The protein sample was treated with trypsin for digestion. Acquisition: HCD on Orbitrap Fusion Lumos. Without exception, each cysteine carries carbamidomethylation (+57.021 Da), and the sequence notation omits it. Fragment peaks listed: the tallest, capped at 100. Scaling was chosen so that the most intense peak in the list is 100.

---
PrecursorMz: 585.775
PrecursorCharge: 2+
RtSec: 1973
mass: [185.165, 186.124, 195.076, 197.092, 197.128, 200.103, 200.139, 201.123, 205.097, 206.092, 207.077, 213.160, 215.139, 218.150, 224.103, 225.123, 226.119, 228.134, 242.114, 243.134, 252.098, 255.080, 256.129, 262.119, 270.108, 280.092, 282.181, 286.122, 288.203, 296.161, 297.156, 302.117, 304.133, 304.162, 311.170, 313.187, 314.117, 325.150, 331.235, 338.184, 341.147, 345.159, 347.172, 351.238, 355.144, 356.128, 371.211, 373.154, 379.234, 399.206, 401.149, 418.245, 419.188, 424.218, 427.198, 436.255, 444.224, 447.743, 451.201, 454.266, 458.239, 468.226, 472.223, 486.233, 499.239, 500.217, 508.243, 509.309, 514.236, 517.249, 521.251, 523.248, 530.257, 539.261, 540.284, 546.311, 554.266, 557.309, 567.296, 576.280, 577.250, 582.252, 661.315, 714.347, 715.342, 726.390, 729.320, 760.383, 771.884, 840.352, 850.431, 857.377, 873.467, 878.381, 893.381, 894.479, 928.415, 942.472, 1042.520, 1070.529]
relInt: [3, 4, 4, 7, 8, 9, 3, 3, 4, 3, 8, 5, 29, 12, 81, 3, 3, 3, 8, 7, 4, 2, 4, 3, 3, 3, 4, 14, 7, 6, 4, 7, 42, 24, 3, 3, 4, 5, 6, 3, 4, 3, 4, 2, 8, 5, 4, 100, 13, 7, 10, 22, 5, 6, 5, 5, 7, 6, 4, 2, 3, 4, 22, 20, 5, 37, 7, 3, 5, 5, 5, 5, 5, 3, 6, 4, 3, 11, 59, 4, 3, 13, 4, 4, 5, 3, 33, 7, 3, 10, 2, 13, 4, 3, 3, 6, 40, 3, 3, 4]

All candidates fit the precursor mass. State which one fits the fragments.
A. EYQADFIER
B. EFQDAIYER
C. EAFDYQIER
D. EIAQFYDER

D

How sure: 99%
Fragment assignments: a2 at 215.139, b2-H2O at 225.123, b2 at 243.134, b3-H2O at 296.161, y2 at 304.162, int IAQ at 313.187, int AQF at 347.172, y3 at 419.188, b4-H2O at 424.218, y8++ at 521.251, y4 at 582.252, y5 at 729.320, y6-NH3 at 840.352, y6 at 857.377, y7 at 928.415